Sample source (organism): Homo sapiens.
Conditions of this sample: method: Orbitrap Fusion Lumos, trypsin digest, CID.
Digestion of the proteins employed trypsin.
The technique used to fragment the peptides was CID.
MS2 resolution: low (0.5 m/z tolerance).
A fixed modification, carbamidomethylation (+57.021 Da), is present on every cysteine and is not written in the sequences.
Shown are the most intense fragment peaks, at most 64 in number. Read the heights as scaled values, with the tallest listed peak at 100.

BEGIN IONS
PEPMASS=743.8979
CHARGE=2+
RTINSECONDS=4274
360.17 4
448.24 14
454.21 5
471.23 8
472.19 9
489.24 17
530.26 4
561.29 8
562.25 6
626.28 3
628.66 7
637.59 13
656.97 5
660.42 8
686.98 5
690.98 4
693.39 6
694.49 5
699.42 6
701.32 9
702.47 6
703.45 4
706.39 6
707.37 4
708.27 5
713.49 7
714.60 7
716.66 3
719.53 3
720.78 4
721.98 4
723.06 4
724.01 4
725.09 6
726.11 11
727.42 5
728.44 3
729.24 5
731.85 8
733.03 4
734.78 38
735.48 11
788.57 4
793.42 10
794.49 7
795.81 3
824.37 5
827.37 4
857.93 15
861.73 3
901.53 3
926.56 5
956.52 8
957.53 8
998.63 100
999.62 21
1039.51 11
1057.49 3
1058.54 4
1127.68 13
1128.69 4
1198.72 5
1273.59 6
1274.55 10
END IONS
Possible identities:
1) SSNAEPLQVLSVSR | confident, 99%
PTMs: none
Formula: C62H107N19O23
Calculated mass: 1485.7787 Da
Precursor error: +1.7 ppm
Share of listed intensity explained: 51%
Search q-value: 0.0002
Protein: Chymotrypsin-like protease CTRL-1 (CTRL, P40313)
Annotation:
* 360.17 = b4
* 448.24 = y4
* 471.23 = b5-H2O
* 472.19 = b5-NH3
* 489.24 = b5
* 561.29 = y5
* 660.42 = y6
* 699.42 = b7
* 734.78 = p-H2O++
* 788.57 = y7
* 827.37 = b8
* 901.53 = y8
* 926.56 = b9
* 998.63 = y9
* 999.62 = y9 13C
* 1039.51 = b10
* 1127.68 = y10
* 1128.69 = y10 13C
* 1198.72 = y11